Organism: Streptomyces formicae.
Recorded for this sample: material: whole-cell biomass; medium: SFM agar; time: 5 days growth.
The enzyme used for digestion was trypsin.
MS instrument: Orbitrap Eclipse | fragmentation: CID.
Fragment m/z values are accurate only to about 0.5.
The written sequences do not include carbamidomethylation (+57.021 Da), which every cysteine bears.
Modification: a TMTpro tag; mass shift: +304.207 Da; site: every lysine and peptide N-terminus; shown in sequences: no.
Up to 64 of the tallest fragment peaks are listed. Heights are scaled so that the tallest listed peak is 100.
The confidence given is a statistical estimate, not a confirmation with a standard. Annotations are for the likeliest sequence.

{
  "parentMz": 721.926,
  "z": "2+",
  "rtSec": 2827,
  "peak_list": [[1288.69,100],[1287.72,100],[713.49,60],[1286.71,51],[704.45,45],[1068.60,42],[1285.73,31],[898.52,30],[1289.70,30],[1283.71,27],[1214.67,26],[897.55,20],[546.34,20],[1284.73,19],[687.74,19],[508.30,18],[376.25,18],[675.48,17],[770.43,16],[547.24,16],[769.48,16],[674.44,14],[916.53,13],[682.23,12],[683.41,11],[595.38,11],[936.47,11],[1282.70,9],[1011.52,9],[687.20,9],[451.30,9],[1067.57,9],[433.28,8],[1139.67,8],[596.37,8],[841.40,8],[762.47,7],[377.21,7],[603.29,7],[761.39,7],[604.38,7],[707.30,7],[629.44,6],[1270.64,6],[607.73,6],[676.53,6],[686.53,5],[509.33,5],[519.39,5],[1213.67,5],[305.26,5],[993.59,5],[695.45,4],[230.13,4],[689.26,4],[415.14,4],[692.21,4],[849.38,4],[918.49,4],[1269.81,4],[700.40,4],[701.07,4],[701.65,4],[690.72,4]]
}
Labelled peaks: 897.55 y7, 546.34 b3, 508.30 y2, 376.25 b1, 769.48 y5, 674.44 b5, 595.38 y3, 451.30 y1, 1067.57 y9, 433.28 b2, 603.29 b4, 761.39 b6, 509.33 y2 isotope, 993.59 y8-NH3, 415.14 b2-H2O, 918.49 b8-NH3
Best candidate: AGLGASSSGK, probability 99%
Monoisotopic mass: 1441.8386 Da
Cleavages seen: 9 of 9
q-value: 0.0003
Measured neutral mass: 1441.837 Da
Order taken from the database: none